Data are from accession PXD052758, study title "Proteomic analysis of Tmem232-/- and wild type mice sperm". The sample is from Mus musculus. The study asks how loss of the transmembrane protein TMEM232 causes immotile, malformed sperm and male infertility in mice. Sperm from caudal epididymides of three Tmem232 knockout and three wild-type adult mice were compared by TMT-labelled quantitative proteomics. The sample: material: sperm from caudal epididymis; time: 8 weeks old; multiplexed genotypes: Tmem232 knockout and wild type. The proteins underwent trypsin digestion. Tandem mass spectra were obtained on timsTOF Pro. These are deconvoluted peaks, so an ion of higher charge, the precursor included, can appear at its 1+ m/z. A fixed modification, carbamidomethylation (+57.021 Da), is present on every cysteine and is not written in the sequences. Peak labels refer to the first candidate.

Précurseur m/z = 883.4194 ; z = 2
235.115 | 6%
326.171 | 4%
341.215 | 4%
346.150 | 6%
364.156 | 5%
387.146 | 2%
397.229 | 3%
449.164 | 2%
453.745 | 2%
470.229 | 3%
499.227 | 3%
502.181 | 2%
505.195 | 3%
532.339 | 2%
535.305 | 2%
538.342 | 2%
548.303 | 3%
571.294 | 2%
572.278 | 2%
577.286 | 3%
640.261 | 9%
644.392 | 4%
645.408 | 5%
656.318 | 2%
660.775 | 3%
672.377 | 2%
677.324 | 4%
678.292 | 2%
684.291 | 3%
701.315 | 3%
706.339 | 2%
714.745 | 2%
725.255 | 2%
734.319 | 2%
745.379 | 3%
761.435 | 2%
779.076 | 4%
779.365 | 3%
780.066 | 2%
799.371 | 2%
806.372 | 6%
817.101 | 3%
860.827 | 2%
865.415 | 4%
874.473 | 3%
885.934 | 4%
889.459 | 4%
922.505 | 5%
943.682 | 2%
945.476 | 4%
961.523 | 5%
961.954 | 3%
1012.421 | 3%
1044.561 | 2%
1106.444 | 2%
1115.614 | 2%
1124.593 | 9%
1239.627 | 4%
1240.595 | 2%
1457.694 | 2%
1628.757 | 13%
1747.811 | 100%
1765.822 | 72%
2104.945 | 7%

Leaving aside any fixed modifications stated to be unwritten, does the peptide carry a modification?
No, there is none to report.

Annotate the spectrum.
y5 645.408, y7 874.473, y8 961.523, y9 1124.593, y10 1239.627, y13 1628.757, b2 235.115, b3 364.156, y13-NH3^2+ 806.372, b3-H2O 346.150, precursor 1765.822

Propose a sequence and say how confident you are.
HPEYDYSNDLMLLR
Chance of being right: 99%

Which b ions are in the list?
b2 and b3.